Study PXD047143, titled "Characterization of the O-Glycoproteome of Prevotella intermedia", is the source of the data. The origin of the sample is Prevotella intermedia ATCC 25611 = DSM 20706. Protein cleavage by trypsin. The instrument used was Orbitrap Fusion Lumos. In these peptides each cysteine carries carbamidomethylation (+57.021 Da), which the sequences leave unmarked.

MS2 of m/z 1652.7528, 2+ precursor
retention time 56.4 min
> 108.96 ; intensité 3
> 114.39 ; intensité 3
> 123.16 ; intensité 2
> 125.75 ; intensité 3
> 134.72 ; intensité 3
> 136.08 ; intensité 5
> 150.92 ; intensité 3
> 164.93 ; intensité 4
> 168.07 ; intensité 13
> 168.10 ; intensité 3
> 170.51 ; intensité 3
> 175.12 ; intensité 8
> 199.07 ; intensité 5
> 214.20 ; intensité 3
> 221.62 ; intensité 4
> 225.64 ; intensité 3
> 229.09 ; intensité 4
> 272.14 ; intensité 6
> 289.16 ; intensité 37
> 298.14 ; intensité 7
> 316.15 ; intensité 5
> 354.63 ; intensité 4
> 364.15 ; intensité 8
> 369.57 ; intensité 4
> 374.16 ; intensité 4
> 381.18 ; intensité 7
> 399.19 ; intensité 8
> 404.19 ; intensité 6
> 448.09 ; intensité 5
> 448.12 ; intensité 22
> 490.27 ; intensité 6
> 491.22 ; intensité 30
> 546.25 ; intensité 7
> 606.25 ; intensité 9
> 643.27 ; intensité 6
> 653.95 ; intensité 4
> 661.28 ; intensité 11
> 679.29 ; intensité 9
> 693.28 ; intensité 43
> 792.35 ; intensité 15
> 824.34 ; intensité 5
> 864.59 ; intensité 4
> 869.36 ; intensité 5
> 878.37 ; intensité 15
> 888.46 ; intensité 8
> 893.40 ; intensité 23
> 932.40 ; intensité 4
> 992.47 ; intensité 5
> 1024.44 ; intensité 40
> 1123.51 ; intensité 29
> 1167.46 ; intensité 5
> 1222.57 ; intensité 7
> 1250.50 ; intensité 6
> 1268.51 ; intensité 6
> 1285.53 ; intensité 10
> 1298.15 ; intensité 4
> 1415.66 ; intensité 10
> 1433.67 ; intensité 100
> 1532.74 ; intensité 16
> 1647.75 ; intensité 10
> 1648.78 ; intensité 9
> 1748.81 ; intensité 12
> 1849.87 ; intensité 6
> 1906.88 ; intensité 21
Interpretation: GLVTFDYNNNTLGM(+15.99)TDVPNVVM(+15.99)TVADSDNR
Match probability: 0.90
Modified residues: oxidation on M14 and oxidation on M22
Molecular formula: C138H218N38O52S2
Theoretical neutral mass: 3303.5024 Da
Error: -3.4 ppm
Backbone bonds with an ion: 12 of 29
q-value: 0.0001
Organism: Prevotella intermedia
Ions assigned: immonium Y at 136.08, y1 at 175.12, internal-NN at 229.09, y2-NH3 at 272.14, y2 at 289.16, internal-TDV-H2O at 298.14, internal-TDV at 316.15, internal-TFD at 364.15, y3 at 404.19, y4 at 491.22, y5 at 606.25, y9 at 1024.44, y10 at 1123.51, y11 at 1222.57, y13-H2O at 1415.66, y13 at 1433.67, y14 at 1532.74, y15 at 1647.75, y16 at 1748.81